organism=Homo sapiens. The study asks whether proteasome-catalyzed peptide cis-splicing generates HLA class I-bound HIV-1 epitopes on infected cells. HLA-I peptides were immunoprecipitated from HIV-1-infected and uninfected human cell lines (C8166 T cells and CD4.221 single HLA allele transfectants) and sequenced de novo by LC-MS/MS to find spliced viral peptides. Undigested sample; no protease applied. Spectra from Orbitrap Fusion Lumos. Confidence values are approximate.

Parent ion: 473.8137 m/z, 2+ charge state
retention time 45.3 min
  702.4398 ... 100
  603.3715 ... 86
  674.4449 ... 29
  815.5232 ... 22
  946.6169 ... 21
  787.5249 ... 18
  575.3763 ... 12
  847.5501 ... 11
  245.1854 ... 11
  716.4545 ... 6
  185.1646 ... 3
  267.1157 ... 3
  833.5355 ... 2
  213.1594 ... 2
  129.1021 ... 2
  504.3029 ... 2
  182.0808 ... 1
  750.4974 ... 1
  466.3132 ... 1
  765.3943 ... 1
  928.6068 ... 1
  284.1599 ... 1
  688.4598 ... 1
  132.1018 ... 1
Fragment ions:
y1: 132.1018
y2: 245.1854
y6: 750.4974
y7: 847.5501
b4: 466.3132
b5: 603.3715
b6: 702.4398
b7: 815.5232
a5: 575.3763
a6: 674.4449
a7: 787.5249
parent: 946.6169
VI-CO internal: 185.1646
VI internal: 213.1594
PRIH internal: 504.3029
PRIHVI internal: 716.4545
Top hit: VPRIHVIL (prob. 99%)
Modified residues: none | Elemental formula: C45H79N13O9 | Monoisotopic mass: 945.6124 Da | Matched intensity: 96% | Bonds covered: 6 of 7 | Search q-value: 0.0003 | Source protein: Mini-chromosome maintenance complex-binding protein (MCMBP, Q9BTE3) | Protein's organism: Homo sapiens | Residues the ladder does not order: R3-I4